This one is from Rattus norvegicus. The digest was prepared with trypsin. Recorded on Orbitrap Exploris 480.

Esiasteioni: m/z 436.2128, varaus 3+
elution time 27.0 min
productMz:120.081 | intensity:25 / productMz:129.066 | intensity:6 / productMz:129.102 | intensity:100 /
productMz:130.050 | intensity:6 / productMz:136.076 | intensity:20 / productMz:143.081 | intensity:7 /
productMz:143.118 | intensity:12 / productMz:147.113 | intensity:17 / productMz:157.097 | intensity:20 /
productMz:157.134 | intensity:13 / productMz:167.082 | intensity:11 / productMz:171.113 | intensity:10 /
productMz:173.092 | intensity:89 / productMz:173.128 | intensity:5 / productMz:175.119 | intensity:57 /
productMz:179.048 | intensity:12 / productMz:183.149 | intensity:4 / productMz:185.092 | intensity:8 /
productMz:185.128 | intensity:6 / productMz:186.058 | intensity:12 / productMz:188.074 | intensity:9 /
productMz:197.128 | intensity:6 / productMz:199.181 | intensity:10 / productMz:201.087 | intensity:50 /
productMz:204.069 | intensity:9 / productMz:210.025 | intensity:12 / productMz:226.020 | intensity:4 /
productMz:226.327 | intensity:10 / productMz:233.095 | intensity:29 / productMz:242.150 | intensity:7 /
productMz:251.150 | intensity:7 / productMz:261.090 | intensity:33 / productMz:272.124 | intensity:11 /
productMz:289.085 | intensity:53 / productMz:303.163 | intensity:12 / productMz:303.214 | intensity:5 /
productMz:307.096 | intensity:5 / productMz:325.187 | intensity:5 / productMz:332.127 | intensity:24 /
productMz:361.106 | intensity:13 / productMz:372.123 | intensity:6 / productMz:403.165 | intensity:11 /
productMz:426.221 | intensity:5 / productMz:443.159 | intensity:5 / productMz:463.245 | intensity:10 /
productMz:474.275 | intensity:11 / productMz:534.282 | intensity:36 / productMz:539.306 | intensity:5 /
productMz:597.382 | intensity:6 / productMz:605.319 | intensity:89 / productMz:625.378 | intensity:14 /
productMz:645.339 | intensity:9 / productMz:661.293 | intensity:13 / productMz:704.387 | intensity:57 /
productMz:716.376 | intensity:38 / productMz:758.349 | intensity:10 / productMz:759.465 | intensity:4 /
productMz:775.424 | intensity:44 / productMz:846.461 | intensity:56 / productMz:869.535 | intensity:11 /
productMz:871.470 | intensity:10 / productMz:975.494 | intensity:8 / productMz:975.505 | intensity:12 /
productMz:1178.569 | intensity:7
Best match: AEMEAAVAAC[Carbamidomethyl]KR
Match confidence: 99%
Elemental formula: C52H91N17O18S2
Calculated monoisotopic mass: 1305.6169 Da
Protein match: Methylmalonate-semialdehyde/malonate-semialdehyde dehydrogenase [acylating], mitochondrial (Aldh6a1, Q02253)
Precursor neutral mass: 1305.617 Da
Labelled peaks: y1 = 175.119, y2 = 303.214, y3 = 463.245, y4 = 534.282, y5 = 605.319, y5^2+ = 303.163, y6 = 704.387, y7 = 775.424, y8 = 846.461, y9 = 975.505, b2 = 201.087, b3 = 332.127, b4-H2O = 443.159, a2 = 173.092, int. AA = 143.081, int. AV-CO = 143.118, int. AV = 171.113, int. EM-CO = 233.095, int. AAV = 242.150, int. EM = 261.090, int. EAA = 272.124, int. MEAA = 403.165